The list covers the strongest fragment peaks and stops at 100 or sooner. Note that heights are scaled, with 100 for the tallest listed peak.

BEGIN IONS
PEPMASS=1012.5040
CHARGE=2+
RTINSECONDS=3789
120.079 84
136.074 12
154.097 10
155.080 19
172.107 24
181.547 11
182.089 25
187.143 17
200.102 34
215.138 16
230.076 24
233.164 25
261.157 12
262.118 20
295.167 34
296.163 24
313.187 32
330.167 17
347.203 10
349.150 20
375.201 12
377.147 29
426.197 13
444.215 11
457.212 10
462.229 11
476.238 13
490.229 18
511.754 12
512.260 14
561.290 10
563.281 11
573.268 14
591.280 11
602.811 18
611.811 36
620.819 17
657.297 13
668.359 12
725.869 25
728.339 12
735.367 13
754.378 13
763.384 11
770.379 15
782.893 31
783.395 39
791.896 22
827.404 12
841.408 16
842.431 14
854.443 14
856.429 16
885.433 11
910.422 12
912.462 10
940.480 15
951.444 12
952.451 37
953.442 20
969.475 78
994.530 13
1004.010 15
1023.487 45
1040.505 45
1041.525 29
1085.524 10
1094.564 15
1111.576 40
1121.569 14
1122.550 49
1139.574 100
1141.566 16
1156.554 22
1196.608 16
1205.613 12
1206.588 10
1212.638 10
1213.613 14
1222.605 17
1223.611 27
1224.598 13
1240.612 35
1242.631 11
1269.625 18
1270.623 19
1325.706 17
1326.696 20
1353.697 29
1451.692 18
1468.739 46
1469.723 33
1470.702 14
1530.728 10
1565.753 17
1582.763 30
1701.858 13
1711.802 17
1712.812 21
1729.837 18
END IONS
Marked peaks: b11 1139.574 | F immonium 120.079 | b9 969.475 | b11-NH3 1122.550 | b14 1468.739 | b10 1040.505 | b10-NH3 1023.487 | a11 1111.576 | b16-NH3 2+ 783.395 | b9-NH3 952.451 | b12-H2O 2+ 611.811 | b12 1240.612 | b2 200.102 | y2 295.167 | b3 313.187 | b16-H2O 2+ 782.893 | b16 1582.763 | internal-DGGF 377.147 | b13 1353.697 | b12-NH3 1223.611 | b14-H2O 2+ 725.869 | internal-FI-CO 233.164 | b2-H2O 182.089 | a2 172.107 | internal-DGG 230.076 | b3-NH3 296.163 | b16 2+ 791.896 | b17-NH3 1712.812 | internal-GGF 262.118 | b17 1729.837 | b14-NH3 1451.692 | b16-NH3 1565.753 | b12 2+ 620.819 | internal-TLD 330.167 | b12-H2O 1222.605 | internal-TL-CO 187.143 | a13 1325.706 | y16 1711.802 | internal-TL 215.138 | y16 2+ 856.429 | parent-NH3 2+ 1004.010 | b8 854.443 | b10-H2O 2+ isotope 512.260 | b11-H2O 1121.569 | a17 1701.858 | b15-H2O 2+ 754.378 | b9-H2O 2+ 476.238 | internal-GGFI 375.201 | b10-H2O 2+ 511.754 | b13-H2O 2+ 668.359 | internal-FI 261.157 | Y immonium 136.074 | y8 885.433 | b15 2+ 763.384 | b11-H2O 2+ 561.290 | internal-NRAD 457.212
Rank 1: QAIAENRADAVTLDGGFIY (prob. 99%)
PTMs: none
Molecular formula: C89H138N24O30
Error: -3.8 ppm
From protein: Lactotransferrin (LTF, P02788)
Protein's organism: Homo sapiens
Neutral mass: 2022.993 Da

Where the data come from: Sample from Homo sapiens. The sample: material: tear fluid; extract: endogenous peptides (10 kDa filtrate). Measurement was carried out with no protease digestion. Recorded with HCD fragmentation (instrument: Orbitrap Eclipse).